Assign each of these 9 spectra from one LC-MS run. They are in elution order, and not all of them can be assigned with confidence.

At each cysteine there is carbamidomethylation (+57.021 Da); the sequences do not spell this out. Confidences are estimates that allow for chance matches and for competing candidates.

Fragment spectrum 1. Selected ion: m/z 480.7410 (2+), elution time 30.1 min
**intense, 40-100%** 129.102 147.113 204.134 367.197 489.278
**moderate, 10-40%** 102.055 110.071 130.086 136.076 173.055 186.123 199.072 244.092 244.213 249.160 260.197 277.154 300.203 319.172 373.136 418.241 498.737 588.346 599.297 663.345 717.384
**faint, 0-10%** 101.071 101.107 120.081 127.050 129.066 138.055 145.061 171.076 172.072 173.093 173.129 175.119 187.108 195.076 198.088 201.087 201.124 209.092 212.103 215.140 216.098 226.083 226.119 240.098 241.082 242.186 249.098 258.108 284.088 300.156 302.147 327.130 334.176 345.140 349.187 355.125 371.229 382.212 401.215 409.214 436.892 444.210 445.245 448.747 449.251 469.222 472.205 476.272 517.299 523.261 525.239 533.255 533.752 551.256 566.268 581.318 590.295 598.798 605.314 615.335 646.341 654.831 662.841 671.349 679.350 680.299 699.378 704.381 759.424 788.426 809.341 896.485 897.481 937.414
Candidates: {"N[Deamidated]GAEVAVGSR": "very strong, 99%"}
Cleavages seen: 7 of 9
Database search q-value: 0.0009
Protein: Dolichol-phosphate mannosyltransferase subunit 1 (EHI_054260, C4M6U0)
Precursor neutral mass: 959.467 Da
Matched peaks: imm. E 102.055 | a2 145.061 | b2 173.055 | y1 175.119 | a3 216.098 | b3-H2O 226.083 | int(GAE-H2O) 240.098 | b3 244.092 | int(GAE) 258.108 | int(AEV) 300.156 | y3-NH3 302.147 | y3 319.172 | a4 345.140 | b4-H2O 355.125 | b4 373.136 | y4-NH3 401.215 | y4 418.241 | a5 444.210 | b5 472.205 | y5 489.278 | y6 588.346 | y7-H2O 699.378 | y7 717.384 | y8 788.426

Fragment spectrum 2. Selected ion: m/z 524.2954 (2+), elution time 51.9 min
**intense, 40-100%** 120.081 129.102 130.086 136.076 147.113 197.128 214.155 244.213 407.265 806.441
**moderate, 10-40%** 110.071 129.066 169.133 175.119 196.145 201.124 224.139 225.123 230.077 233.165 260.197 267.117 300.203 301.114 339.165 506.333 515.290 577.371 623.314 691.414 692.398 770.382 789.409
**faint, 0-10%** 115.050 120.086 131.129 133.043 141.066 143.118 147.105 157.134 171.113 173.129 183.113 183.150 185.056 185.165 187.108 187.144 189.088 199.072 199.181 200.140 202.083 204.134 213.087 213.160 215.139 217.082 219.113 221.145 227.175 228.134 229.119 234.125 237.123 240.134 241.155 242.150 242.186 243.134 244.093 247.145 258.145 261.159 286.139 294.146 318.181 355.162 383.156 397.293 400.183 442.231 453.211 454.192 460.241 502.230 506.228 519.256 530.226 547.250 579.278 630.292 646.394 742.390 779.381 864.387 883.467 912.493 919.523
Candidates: {"QINN[Deamidated]AVFIK": "strong, 85%", "QIN[Deamidated]NAVFIK": "very weak, 10%"}
Cleavages seen: 8 of 8
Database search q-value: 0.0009
Precursor neutral mass: 1046.576 Da
Matched peaks (first sequence): imm. F 120.081 | y1-H2O 129.102 | y1-NH3 130.086 | int(AV-CO) 143.118 | y1 147.113 | int(AV) 171.113 | int(IN-CO) 200.140 | int(NN[Deamidated]-CO) 202.083 | a2 214.155 | b2-H2O 224.139 | b2-NH3 225.123 | int(IN) 228.134 | int(NN[Deamidated]) 230.077 | int(FI-CO) 233.165 | b2 242.150 | y2-H2O 242.186 | int(VF) 247.145 | y2 260.197 | int(FI) 261.159 | int(N[Deamidated]AV) 286.139 | int(NN[Deamidated]A) 301.114 | int(AVF) 318.181 | b3-NH3 339.165 | int(NN[Deamidated]AV) 400.183 | y3 407.265 | b4-H2O 453.211 | b4-NH3 454.192 | y4 506.333 | precursor-H2O 2+ 515.290 | y5 577.371 | b6-H2O 623.314 | y6 692.398 | b7-H2O 770.382 | y7-NH3 789.409 | y7 806.441 | b8-H2O 883.467 | y8 919.523

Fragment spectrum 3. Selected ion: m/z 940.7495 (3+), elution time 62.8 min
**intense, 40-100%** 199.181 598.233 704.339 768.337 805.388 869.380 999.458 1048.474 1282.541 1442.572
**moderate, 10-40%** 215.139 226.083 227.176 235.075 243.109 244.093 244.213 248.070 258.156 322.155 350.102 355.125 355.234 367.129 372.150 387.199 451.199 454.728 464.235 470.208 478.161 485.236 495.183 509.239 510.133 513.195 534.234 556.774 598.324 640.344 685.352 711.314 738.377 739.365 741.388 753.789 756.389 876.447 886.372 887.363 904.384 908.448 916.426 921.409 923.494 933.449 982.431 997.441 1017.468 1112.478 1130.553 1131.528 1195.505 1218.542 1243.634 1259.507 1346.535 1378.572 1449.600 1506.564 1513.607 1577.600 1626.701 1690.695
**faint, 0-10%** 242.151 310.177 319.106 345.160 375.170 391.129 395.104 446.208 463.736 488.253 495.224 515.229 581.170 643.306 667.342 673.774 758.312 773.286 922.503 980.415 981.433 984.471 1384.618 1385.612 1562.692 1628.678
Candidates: {"LIQNESACTILACSM[Oxidation]DQTGLMEM[Dioxidation]R": "weak, 55%", "LIQNESACTILACSM[Oxidation]DQTGLM[Dioxidation]EMR": "very weak, 35%"}
Protein: Protein transport protein SEC23 (EHI_008730, A0A8U0WPW4)
Precursor neutral mass: 2819.227 Da
Matched peaks (first sequence): a2 199.181 | int(TI) 215.139 | int(NE-H2O) 226.083 | b2 227.176 | int(SM[Oxidation]) 235.075 | int(IQ) 242.151 | int(QN) 243.109 | int(NE) 244.093 | int(CS) 248.070 | int(SAC) 319.106 | int(LAC) 345.160 | int(SM[Oxidation]D) 350.102 | b3 355.234 | int(QNE) 372.150 | int(CTI) 375.170 | int(M[Oxidation]DQ) 391.129 | int(CSM[Oxidation]) 395.104 | int(ACTI) 446.208 | int(SM[Oxidation]DQ) 478.161 | int(IQNE) 485.236 | int(CTIL) 488.253 | int(CSM[Oxidation]D) 510.133 | y4 598.233 | b5 598.324 | b6-H2O 667.342 | y11 2+ 673.774 | b6 685.352 | y5 711.314 | b7-H2O 738.377 | b7-NH3 739.365 | y12 2+ 753.789 | b7 756.389 | y6 768.337 | y7 869.380 | b8 916.426 | y8-NH3 980.415 | y8 997.441 | b9-H2O 999.458 | b9 1017.468 | y9 1112.478 | b10 1130.553 | y10-CH4SO 1195.505 | b11 1243.634 | y10 1259.507 | y11-CH4SO 1282.541 | y11 1346.535 | y12-CH4SO 1442.572 | y12 1506.564 | y13-CH4SO 1513.607 | y13 1577.600 | y14-CH4SO 1626.701 | y14 1690.695

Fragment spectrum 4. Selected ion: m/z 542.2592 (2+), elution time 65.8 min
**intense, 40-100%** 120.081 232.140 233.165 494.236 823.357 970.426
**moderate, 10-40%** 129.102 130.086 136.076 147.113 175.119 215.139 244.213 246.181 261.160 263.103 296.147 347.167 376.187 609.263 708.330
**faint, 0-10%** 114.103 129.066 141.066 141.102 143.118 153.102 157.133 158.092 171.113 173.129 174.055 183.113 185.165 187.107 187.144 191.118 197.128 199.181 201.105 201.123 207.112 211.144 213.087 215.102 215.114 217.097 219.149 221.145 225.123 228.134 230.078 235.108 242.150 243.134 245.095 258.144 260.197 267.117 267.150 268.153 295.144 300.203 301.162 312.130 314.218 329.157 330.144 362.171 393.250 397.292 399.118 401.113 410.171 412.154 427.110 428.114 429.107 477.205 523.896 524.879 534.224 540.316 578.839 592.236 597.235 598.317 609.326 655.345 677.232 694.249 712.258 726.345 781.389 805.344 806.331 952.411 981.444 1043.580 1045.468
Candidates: {"IFDVDFN[Deamidated]GR": "very strong, 99%"}
Cleavages seen: 8 of 8
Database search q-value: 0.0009
Protein: EF-hand calcium-binding domain containing protein (EHI_197510, C4LVG7)
Precursor neutral mass: 1082.504 Da
Matched peaks: imm. F 120.081 | y1-NH3 158.092 | y1 175.119 | int(DV-CO) 187.107 | int(DV) 215.102 | y2-NH3 215.114 | y2 232.140 | a2 233.165 | int(FD-CO) 235.108 | b2 261.160 | int(FD) 263.103 | y3-H2O 329.157 | y3-NH3 330.144 | y3 347.167 | int(FDV) 362.171 | b3 376.187 | y4-NH3 477.205 | y4 494.236 | y5-NH3 592.236 | y5 609.263 | y6 708.330 | y7-H2O 805.344 | y7-NH3 806.331 | y7 823.357 | y8-H2O 952.411 | y8 970.426

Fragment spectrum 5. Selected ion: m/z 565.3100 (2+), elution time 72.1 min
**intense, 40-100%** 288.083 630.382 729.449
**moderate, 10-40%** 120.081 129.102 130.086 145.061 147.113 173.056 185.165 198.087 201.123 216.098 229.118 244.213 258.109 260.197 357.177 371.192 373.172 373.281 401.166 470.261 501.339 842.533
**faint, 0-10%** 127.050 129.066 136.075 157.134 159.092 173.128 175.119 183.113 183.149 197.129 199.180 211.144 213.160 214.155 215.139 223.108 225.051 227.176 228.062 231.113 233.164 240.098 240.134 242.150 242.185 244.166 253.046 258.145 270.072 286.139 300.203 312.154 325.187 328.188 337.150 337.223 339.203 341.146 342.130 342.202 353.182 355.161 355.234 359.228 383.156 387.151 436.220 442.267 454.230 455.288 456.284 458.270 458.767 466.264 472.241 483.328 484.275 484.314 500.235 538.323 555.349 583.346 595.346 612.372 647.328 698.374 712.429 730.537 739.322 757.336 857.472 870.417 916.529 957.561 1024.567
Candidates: {"N[Deamidated]GDIVEQILK": "very strong, 99%"}
Cleavages seen: 8 of 9
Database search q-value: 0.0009
Protein: NADP-dependent isopropanol dehydrogenase (ADH1, P35630)
Precursor neutral mass: 1128.605 Da
Matched peaks: y1-H2O 129.102 | y1-NH3 130.086 | a2 145.061 | y1 147.113 | b2 173.056 | int(IV-CO) 185.165 | int(IL-CO) 199.180 | int(DI-CO) 201.123 | int(IV) 213.160 | int(QI-CO) 214.155 | int(IL) 227.176 | int(DI) 229.118 | int(EQ-H2O) 240.098 | int(QI) 242.150 | y2-H2O 242.185 | int(EQ) 258.109 | y2 260.197 | b3-H2O 270.072 | int(GDI) 286.139 | b3 288.083 | int(DIV) 328.188 | int(IVE) 342.202 | int(EQI-H2O) 353.182 | int(QIL) 355.234 | int(VEQ) 357.177 | int(EQI) 371.192 | a4 373.172 | y3 373.281 | b4-H2O 383.156 | b4 401.166 | int(IVEQ) 470.261 | a5 472.241 | y4-H2O 483.328 | int(EQIL) 484.275 | y4-NH3 484.314 | b5 500.235 | y4 501.339 | y5-H2O 612.372 | y5 630.382 | y6-NH3 712.429 | y6 729.449 | b7-H2O 739.322 | b7 757.336 | y7 842.533 | b8 870.417 | y8 957.561

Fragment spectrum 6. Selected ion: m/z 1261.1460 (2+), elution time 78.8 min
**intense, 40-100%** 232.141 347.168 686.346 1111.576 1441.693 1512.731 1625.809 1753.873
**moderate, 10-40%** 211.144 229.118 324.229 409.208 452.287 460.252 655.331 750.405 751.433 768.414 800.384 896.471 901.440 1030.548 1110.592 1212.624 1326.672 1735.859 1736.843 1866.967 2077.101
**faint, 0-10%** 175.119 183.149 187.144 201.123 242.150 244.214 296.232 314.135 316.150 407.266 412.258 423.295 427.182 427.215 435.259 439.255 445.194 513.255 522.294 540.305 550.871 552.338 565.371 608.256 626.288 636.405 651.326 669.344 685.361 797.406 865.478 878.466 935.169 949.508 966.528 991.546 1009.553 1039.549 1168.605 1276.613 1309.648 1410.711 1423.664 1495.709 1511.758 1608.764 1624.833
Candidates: {"VESEPLIQLADNTPLTNPEIN[Deamidated]GR": "very strong, 99%"}
Cleavages seen: 18 of 22
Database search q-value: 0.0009
Precursor neutral mass: 2520.277 Da
Matched peaks: y1 175.119 | int(PL-CO) 183.149 | a2 201.123 | int(PL) 211.144 | b2 229.118 | y2 232.141 | int(IQ) 242.150 | int(SEP) 314.135 | b3 316.150 | int(PLI) 324.229 | y3 347.168 | b4-H2O 427.182 | int(SEPL) 427.215 | b4 445.194 | int(PLIQ) 452.287 | y4 460.252 | int(PLIQL) 565.371 | int(PLIQLA) 636.405 | b6 655.331 | y6 686.346 | b7-H2O 750.405 | b7 768.414 | y7 800.384 | b8-H2O 878.466 | b8 896.471 | y8 901.440 | b9-H2O 991.546 | b9 1009.553 | y10 1111.576 | y11 1212.624 | y12 1326.672 | b13 1410.711 | y13 1441.693 | y14-NH3 1495.709 | y14 1512.731 | y15 1625.809 | y16-H2O 1735.859 | y16-NH3 1736.843 | y16 1753.873 | y17 1866.967 | y19 2077.101

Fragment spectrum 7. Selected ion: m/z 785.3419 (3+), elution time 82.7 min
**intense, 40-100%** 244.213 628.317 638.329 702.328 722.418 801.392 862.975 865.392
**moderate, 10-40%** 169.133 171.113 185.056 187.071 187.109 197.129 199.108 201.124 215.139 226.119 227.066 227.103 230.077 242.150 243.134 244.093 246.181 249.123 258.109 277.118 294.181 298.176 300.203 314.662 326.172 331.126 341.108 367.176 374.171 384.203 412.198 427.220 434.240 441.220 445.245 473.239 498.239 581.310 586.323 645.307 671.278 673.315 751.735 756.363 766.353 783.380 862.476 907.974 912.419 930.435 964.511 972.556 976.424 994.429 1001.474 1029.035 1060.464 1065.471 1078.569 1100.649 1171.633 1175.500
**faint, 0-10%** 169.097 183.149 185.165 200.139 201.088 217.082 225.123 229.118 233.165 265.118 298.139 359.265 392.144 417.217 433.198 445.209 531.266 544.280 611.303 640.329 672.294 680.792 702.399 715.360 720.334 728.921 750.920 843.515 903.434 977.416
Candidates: {"GPAWGN[Deamidated]SLFEDNAEYGFGM[Oxidation]FK": "strong, 95%"}
Cleavages seen: 12 of 20
Protein: pyruvate dehydrogenase (NADP(+)) (EHI_051060, C4LTX6)
Precursor neutral mass: 2353.004 Da
Matched peaks: b3 226.119 | y2 294.181 | a4 384.203 | int(FED) 392.144 | b4 412.198 | y7 2+ 433.198 | y4-CH4SO 434.240 | y3 441.220 | y4 498.239 | y5-CH4SO 581.310 | y6-CH4SO 638.329 | y5 645.307 | b7 671.278 | y6 702.328 | b8-H2O 766.353 | y7-CH4SO 801.392 | y7 865.392 | y8-CH4SO 930.435 | y8-H2O 976.424 | y8-NH3 977.416 | y8 994.429 | y9-CH4SO 1001.474 | y9 1065.471 | b11 1175.500

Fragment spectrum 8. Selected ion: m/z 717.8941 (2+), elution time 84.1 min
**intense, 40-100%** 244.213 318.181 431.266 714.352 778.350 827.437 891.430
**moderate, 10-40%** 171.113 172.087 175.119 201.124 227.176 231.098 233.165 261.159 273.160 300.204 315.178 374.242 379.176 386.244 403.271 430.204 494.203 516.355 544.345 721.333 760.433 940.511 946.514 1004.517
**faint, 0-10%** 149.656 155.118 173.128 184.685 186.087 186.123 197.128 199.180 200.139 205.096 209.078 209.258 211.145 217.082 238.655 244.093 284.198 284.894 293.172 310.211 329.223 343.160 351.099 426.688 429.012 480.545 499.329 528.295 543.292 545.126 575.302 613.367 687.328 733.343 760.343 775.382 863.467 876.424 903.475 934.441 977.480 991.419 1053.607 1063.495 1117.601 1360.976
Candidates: {"GLFLILGNIN[Deamidated]GM[Oxidation]R": "very strong, 99%"}
Cleavages seen: 9 of 12
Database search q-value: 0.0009
Protein: PCI domain containing protein (EHI_174890, C4LZL4)
Precursor neutral mass: 1433.774 Da
Matched peaks: b2 171.113 | y1 175.119 | int(ILG) 284.198 | y3-CH4SO 315.178 | b3 318.181 | int(NIN[Deamidated]) 343.160 | int(LFL) 374.242 | y3 379.176 | a4 403.271 | y4-CH4SO 430.204 | b4 431.266 | y4 494.203 | a5 516.355 | y5-CH4SO 543.292 | b5 544.345 | y7-CH4SO 714.352 | y6 721.333 | y7 778.350 | y8-CH4SO 827.437 | y8 891.430 | y9 1004.517 | y10-CH4SO 1053.607 | y10 1117.601

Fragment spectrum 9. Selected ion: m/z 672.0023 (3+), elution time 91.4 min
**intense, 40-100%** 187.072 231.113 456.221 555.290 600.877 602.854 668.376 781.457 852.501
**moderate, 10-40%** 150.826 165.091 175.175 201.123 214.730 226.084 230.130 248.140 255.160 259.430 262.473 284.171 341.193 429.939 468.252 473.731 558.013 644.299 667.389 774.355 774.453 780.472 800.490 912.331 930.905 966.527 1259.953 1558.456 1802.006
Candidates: {"QFEGTVEAGENAIIVN[Deamidated]GHK": "strong, 90%"}
Cleavages seen: 8 of 18
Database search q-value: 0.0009
Protein: Glyceraldehyde-3-phosphate dehydrogenase (EHI_008200, C4LVR9)
Precursor neutral mass: 2012.985 Da
Matched peaks: a2 248.140 | y2 284.171 | y3 341.193 | y4 456.221 | y5 555.290 | b6-H2O 644.299 | y6 668.376 | y7 781.457 | y8 852.501 | y9 966.527

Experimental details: The specimen is from Entamoeba histolytica HM-1:IMSS. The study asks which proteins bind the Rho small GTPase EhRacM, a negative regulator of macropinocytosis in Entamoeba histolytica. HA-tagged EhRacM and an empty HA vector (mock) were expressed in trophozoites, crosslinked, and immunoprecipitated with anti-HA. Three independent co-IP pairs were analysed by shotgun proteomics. The sample: strain: HM-1:IMSS; material: trophozoites; genotype: HA-EhRacM overexpression; treatment: DSP crosslinking; medium: BIS medium; extract: anti-HA co-immunoprecipitation eluate. Proteolytic enzyme: trypsin. Acquisition instrument: Orbitrap Fusion Lumos.